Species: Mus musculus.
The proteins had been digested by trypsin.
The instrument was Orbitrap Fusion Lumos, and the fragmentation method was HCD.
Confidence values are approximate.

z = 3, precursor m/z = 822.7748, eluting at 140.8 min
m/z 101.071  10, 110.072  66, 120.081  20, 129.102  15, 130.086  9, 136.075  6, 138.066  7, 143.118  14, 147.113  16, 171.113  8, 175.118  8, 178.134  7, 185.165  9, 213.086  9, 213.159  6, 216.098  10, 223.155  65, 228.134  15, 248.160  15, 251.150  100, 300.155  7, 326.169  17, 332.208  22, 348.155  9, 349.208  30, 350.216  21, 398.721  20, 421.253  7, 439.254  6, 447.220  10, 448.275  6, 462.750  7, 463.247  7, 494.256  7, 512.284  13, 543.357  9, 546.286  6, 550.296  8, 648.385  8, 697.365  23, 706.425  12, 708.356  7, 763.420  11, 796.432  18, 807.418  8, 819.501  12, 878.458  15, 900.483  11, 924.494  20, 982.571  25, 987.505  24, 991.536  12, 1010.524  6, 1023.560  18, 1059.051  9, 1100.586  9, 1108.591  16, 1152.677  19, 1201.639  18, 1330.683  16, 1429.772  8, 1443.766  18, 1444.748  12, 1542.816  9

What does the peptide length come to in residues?
22 amino acid residues.

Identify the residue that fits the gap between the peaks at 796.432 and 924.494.
The observed gap, 128.062, agrees with the residue mass of glutamine (Q), 128.059.

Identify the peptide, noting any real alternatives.
HLVAEFVQVLETLSHDSLVTTK [firm]

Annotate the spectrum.
101.071 → immonium Q
110.072 → immonium H
120.081 → immonium F
129.102 → y1-18
130.086 → y1-17
143.118 → internal VA-28
147.113 → y1
171.113 → internal VA
185.165 → internal LV-28
213.159 → internal LV
223.155 → a2
228.134 → internal VQ
248.160 → y2
251.150 → b2
300.155 → internal VAE
332.208 → b3-18
348.155 → internal AEF
349.208 → y3
350.216 → b3
398.721 → b7^2
421.253 → b4
447.220 → internal VAEF
448.275 → y4
462.750 → b8^2
463.247 → b8^2 M+1
494.256 → y9^2
512.284 → b9^2
550.296 → b5
648.385 → y6
697.365 → b6
763.420 → y7
796.432 → b7
900.483 → y8
924.494 → b8
987.505 → y9
1023.560 → b9
1059.051 → y19^2
1100.586 → y10
1108.591 → y20^2
1201.639 → y11
1330.683 → y12
1443.766 → y13

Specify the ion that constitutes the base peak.
Identity of m/z 251.150: b2 - the first 2 residues (HL), charge 1+.

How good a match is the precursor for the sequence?
Error -5.7 ppm vs. calculated m/z 822.7795.

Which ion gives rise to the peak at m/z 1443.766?
The signal at m/z 1443.766 is annotated y13: the last 13 residues (LETLSHDSLVTTK), charge 1+.

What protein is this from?
CCAAT/enhancer-binding protein zeta (Cebpz, P53569), residues 341 to 362.